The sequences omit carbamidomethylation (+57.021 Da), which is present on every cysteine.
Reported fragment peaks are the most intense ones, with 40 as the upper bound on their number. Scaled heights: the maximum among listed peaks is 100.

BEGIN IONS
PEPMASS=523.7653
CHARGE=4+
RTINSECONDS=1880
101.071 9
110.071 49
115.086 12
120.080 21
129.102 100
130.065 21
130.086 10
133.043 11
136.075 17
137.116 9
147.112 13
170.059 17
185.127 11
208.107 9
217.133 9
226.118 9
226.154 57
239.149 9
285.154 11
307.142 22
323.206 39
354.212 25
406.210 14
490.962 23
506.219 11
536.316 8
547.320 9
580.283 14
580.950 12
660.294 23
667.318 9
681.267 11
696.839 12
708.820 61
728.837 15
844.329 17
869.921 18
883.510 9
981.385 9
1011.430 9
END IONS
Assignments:
m/z 129.102: y1-H2O
m/z 708.820: y11 2+
m/z 226.154: b2
m/z 110.071: imm(H)
m/z 323.206: internal PPK
m/z 354.212: b3
m/z 660.294: y10 2+
m/z 307.142: y2
m/z 869.921: y14 2+
m/z 136.075: imm(Y)
m/z 844.329: y6
m/z 580.283: y14 3+
m/z 406.210: y3
m/z 147.112: y1
m/z 681.267: y5
m/z 133.043: imm(C(cam))
m/z 130.086: y1-NH3
m/z 981.385: y7
m/z 101.071: imm(Q)
m/z 217.133: b4-H2O 2+
m/z 226.118: internal QP
Best candidate: PKQPPKPPQIHYCDVCK
ID confidence: near certain
Chemical formula: C93H146N26O25S2; Calculated mass: 2091.0394 Da; Intensity explained: 69%; Protein match: Zinc finger RNA-binding protein (ZFR, Q96KR1); Organism: Homo sapiens; Observed mass: 2091.032 Da

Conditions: The specimen is from Homo sapiens. Experimental condition: strain: HEK293; material: cells; method: SILAC labelling; fraction: 04. The proteins underwent trypsin digestion. Fragmentation type: HCD.